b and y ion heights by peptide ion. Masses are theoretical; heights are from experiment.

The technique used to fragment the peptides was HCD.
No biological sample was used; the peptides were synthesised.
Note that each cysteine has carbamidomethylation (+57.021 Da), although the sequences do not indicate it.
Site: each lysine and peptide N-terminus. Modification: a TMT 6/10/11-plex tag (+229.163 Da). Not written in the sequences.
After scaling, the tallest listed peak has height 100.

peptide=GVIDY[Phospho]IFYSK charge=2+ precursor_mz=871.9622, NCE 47
#1 287.19 | 100 "b1"
#2 376.28 | 23 "y1"
#3 386.26 | 69 "b2"
#4 463.31 | 21 "y2"
#5 499.34 | 18 "b3"
#6 614.37 | 86 "b4"
#7 626.37 | 10 "y3"
#8 773.44 | 6 "y4"
#9 857.40 | 13 "b5"
#10 886.52 | 1 "y5"
#11 970.48 | 2 "b6"

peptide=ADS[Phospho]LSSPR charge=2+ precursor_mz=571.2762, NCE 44
#1 175.12 | 93 "y1"
#2 272.17 | 97 "y2"
#3 301.21 | 35 "b1"
#4 359.20 | 23 "y3"
#5 416.23 | 100 "b2"
#6 446.24 | 22 "y4"
#7 559.32 | 26 "y5"

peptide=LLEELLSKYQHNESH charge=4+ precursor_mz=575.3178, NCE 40
#1 156.08 | 50 "y1"
#2 243.11 | 22 "y2"
#3 312.13 | 8 "y5 2+"
#4 343.25 | 36 "b1"
#5 456.34 | 40 "b2"
#6 486.19 | 17 "y4"
#7 585.38 | 54 "b3"
#8 623.25 | 13 "y5"
#9 636.32 | 6 "y8 2+"
#10 679.84 | 18 "y9 2+"
#11 692.94 | 13 "b8 2+"
#12 714.42 | 100 "b4"
#13 736.38 | 21 "y10 2+"
#14 774.48 | 6 "b9 2+"
#15 827.51 | 38 "b5"
#16 838.51 | 9 "b10 2+"

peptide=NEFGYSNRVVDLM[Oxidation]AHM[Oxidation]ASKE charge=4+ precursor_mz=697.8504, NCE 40
#1 148.06 | 2 "y1"
#2 344.21 | 10 "b1"
#3 473.26 | 20 "b2"
#4 474.24 | 7 "y6 2+"
#5 505.32 | 16 "y2"
#6 509.76 | 1 "y7 2+"
#7 592.35 | 35 "y3"
#8 599.30 | 10 "b8 2+"
#9 620.32 | 7 "b3"
#10 621.32 | 3 "y14 3+"
#11 648.83 | 6 "b9 2+"
#12 663.39 | 57 "y4"
#13 677.35 | 15 "b4"
#14 698.36 | 8 "b10 2+"
#15 746.87 | 3 "y11 2+"
#16 755.88 | 100 "b11 2+"
#17 796.40 | 1 "y12 2+"
#18 810.42 | 5 "y5"
#19 812.42 | 34 "b12 2+"
#20 840.41 | 9 "b5"
#21 885.94 | 13 "b13 2+"
#22 921.46 | 5 "b14 2+"
#23 927.44 | 2 "b6"
#24 1041.48 | 2 "b7"

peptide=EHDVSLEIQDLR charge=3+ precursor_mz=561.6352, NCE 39
#1 175.12 | 13 "y1"
#2 248.64 | 32 "b2 2+"
#3 288.20 | 68 "y2"
#4 306.15 | 100 "b3 2+"
#5 355.69 | 18 "b4 2+"
#6 359.21 | 13 "b1"
#7 399.20 | 27 "b5 2+"
#8 403.23 | 7 "y3"
#9 455.75 | 3 "b6 2+"
#10 496.27 | 16 "b2"
#11 520.27 | 5 "b7 2+"
#12 531.29 | 14 "y4"
#13 611.30 | 49 "b3"
#14 644.37 | 24 "y5"
#15 710.37 | 9 "b4"
#16 773.42 | 26 "y6"
#17 797.40 | 12 "b5"
#18 886.50 | 10 "y7"
#19 910.48 | 2 "b6"
#20 973.53 | 20 "y8"
#21 1039.53 | 4 "b7"
#22 1072.60 | 2 "y9"

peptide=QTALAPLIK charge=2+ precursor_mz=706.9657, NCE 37
#1 358.23 | 37 "b1"
#2 376.28 | 49 "y1"
#3 459.28 | 26 "b2"
#4 489.36 | 25 "y2"
#5 530.31 | 50 "b3"
#6 602.44 | 6 "y3"
#7 643.40 | 63 "b4"
#8 699.50 | 100 "y4"
#9 714.43 | 72 "b5"
#10 770.53 | 33 "y5"
#11 811.49 | 3 "b6"
#12 883.62 | 13 "y6"
#13 924.57 | 13 "b7"
#14 954.65 | 10 "y7"
#15 1037.66 | 8 "b8"
#16 1055.70 | 15 "y8"

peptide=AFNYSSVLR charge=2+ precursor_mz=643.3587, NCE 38
#1 175.12 | 100 "y1"
#2 288.20 | 9 "y2"
#3 301.21 | 39 "b1"
#4 387.27 | 4 "y3"
#5 448.28 | 15 "b2"
#6 474.30 | 5 "y4"
#7 561.34 | 9 "y5"
#8 562.32 | 34 "b3"
#9 724.40 | 7 "y6"
#10 725.38 | 15 "b4"
#11 812.41 | 13 "b5"
#12 838.44 | 9 "y7"
#13 899.45 | 27 "b6"
#14 985.51 | 16 "y8"
#15 998.51 | 14 "b7"
#16 1111.60 | 9 "b8"

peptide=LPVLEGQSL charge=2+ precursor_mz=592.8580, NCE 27
#1 132.10 | 10 "y1"
#2 219.13 | 70 "y2"
#3 343.25 | 20 "b1"
#4 347.19 | 4 "y3"
#5 404.21 | 4 "y4"
#6 533.26 | 7 "y5"
#7 539.38 | 66 "b3"
#8 652.46 | 100 "b4"
#9 781.50 | 83 "b5"
#10 838.52 | 34 "b6"
#11 966.58 | 62 "b7"

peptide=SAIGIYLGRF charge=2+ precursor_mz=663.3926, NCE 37
#1 166.09 | 4 "y1"
#2 317.20 | 23 "b1"
#3 322.19 | 3 "y2"
#4 379.21 | 6 "y3"
#5 388.24 | 37 "b2"
#6 492.29 | 7 "y4"
#7 501.32 | 28 "b3"
#8 558.34 | 59 "b4"
#9 580.85 | 33 "b9 2+"
#10 655.36 | 12 "y5"
#11 671.43 | 100 "b5"
#12 768.44 | 7 "y6"
#13 825.46 | 41 "y7"
#14 834.49 | 77 "b6"
#15 938.55 | 27 "y8"
#16 947.58 | 22 "b7"
#17 1004.60 | 14 "b8"
#18 1009.58 | 30 "y9"

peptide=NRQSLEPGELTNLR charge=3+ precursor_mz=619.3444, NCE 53
#1 175.12 | 100 "y1"
#2 250.66 | 31 "b2 2+"
#3 288.20 | 18 "y2"
#4 314.69 | 12 "b3 2+"
#5 344.21 | 100 "b1"
#6 358.21 | 17 "b4 2+"
#7 402.25 | 7 "y3"
#8 414.75 | 10 "b5 2+"
#9 479.27 | 36 "b6 2+"
#10 500.31 | 55 "b2"
#11 503.29 | 15 "y4"
#12 527.80 | 11 "b7 2+"
#13 556.31 | 15 "b8 2+"
#14 616.38 | 15 "y5"
#15 620.83 | 13 "b9 2+"
#16 628.37 | 4 "b3"
#17 715.40 | 8 "b4"
#18 745.42 | 5 "y6"
#19 802.44 | 12 "y7"
#20 899.49 | 12 "y8"
#21 957.53 | 7 "b6"

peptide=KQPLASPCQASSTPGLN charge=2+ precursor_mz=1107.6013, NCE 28
#1 133.06 | 1 "y1"
#2 246.14 | 4 "y2"
#3 303.17 | 1 "y3"
#4 400.22 | 100 "y4"
#5 501.27 | 12 "y5"
#6 587.43 | 8 "b1"
#7 588.30 | 1 "y6"
#8 670.89 | 3 "b8 2+"
#9 675.33 | 2 "y7"
#10 715.49 | 16 "b2"
#11 734.92 | 9 "b9 2+"
#12 746.37 | 2 "y8"
#13 770.44 | 15 "b10 2+"
#14 813.96 | 13 "b11 2+"
#15 857.47 | 13 "b12 2+"
#16 908.00 | 51 "b13 2+"
#17 925.62 | 8 "b4"
#18 985.03 | 11 "b15 2+"
#19 996.66 | 17 "b5"
#20 1041.57 | 19 "b16 2+"
#21 1083.69 | 23 "b6"
#22 1131.51 | 6 "y11"
#23 1218.54 | 1 "y12"
#24 1340.78 | 2 "b8"
#25 1468.83 | 3 "b9"
#26 1539.87 | 4 "b10"
#27 1626.90 | 2 "b11"
#28 1713.94 | 2 "b12"
#29 1814.98 | 5 "b13"

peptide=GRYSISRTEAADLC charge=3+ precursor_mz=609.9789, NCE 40
#1 179.05 | 100 "y1"
#2 222.15 | 10 "b2 2+"
#3 287.19 | 1 "b1"
#4 292.13 | 10 "y2"
#5 347.20 | 3 "b4 2+"
#6 443.29 | 1 "b2"
#7 447.26 | 1 "b6 2+"
#8 525.31 | 4 "b7 2+"
#9 640.35 | 8 "b9 2+"
#10 675.87 | 7 "b10 2+"
#11 711.39 | 10 "b11 2+"
#12 768.90 | 61 "b12 2+"

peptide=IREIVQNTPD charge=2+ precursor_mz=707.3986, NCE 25
#1 231.10 | 71 "y2"
#2 332.15 | 9 "y3"
#3 343.25 | 1 "b1"
#4 484.81 | 4 "b6 2+"
#5 499.36 | 1 "b2"
#6 541.83 | 15 "b7 2+"
#7 574.25 | 2 "y5"
#8 592.35 | 100 "b8 2+"
#9 628.40 | 2 "b3"
#10 640.88 | 3 "b9 2+"
#11 741.48 | 2 "b4"
#12 840.55 | 4 "b5"
#13 968.61 | 3 "b6"
#14 1082.65 | 4 "b7"
#15 1183.70 | 12 "b8"

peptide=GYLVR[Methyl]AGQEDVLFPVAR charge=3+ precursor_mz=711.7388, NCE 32
#1 175.12 | 36 "y1"
#2 246.16 | 4 "y2"
#3 287.19 | 3 "b1"
#4 295.18 | 1 "y5 2+"
#5 416.77 | 8 "b5 2+"
#6 442.28 | 21 "y4"
#7 450.26 | 4 "b2"
#8 452.28 | 2 "b6 2+"
#9 480.80 | 2 "b7 2+"
#10 544.82 | 4 "b8 2+"
#11 563.34 | 9 "b3"
#12 589.35 | 16 "y5"
#13 609.35 | 13 "b9 2+"
#14 662.41 | 17 "b4"
#15 666.86 | 100 "b10 2+"
#16 702.43 | 16 "y6"
#17 716.39 | 29 "b11 2+"
#18 736.40 | 2 "y13 2+"
#19 772.94 | 52 "b12 2+"
#20 785.94 | 3 "y14 2+"
#21 801.50 | 39 "y7"
#22 842.48 | 3 "y15 2+"
#23 846.47 | 56 "b13 2+"
#24 895.00 | 3 "b14 2+"
#25 916.53 | 10 "y8"
#26 924.01 | 3 "y16 2+"
#27 944.53 | 11 "b15 2+"
#28 980.05 | 7 "b16 2+"
#29 1045.57 | 5 "y9"
#30 1173.63 | 1 "y10"
#31 1230.65 | 3 "y11"
#32 1301.68 | 5 "y12"